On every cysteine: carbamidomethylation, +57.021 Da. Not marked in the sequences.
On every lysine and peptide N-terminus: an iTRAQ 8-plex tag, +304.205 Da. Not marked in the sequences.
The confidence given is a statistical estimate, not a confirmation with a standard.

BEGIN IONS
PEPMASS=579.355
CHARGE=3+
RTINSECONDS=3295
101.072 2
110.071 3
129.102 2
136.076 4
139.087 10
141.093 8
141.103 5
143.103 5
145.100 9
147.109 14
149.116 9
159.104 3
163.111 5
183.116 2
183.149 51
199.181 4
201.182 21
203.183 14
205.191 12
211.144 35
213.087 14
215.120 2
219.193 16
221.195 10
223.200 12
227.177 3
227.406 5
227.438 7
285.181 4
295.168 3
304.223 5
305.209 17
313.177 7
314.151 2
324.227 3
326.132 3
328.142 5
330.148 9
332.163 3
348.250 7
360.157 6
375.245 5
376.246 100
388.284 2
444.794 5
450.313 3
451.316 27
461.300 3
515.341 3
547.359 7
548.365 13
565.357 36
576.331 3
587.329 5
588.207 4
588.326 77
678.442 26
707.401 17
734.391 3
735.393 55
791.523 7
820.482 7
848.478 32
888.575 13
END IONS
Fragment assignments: 451.32 = y1 +K | 565.36 = y2 +N | 678.44 = y3 +L | 791.52 = y4 +L | 888.58 = y5 +P | 444.79 = y5++ | 376.25 = b1 +A | 588.33 = b3 +PD | 735.39 = b4 +F | 848.48 = b5 +L | 348.25 = a1 | 707.40 = a4 | 820.48 = a5 | 183.15 = int(LP-CO) | 211.14 = int(LP) | 213.09 = int(PD) | 324.23 = int(LPL) | 305.21 = intact tag
Proposed peptide: APDFLPLLNK
Chance of being right: 0.99
Elemental formula: C68[13C]14H134N18[15N]2O20 | Calculated mass: 1735.0494 Da | Matched intensity: 65% | Backbone bonds with an ion: 8 of 9 | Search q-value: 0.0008 | Organism: Capra hircus | Measured neutral mass: 1735.043 Da | Order not fixed by the main ion series: P2-D3

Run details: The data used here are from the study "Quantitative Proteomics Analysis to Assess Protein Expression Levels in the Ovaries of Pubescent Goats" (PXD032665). The origin of the sample is Capra hircus. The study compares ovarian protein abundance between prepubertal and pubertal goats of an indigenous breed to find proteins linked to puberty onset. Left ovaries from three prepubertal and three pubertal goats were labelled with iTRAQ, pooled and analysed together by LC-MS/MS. Sample conditions: strain: Anhui white goat; material: ovary; itraq mix: prepubertal and pubertal ovaries. Protein digestion was performed with trypsin. Note that the instrument was Q Exactive HF.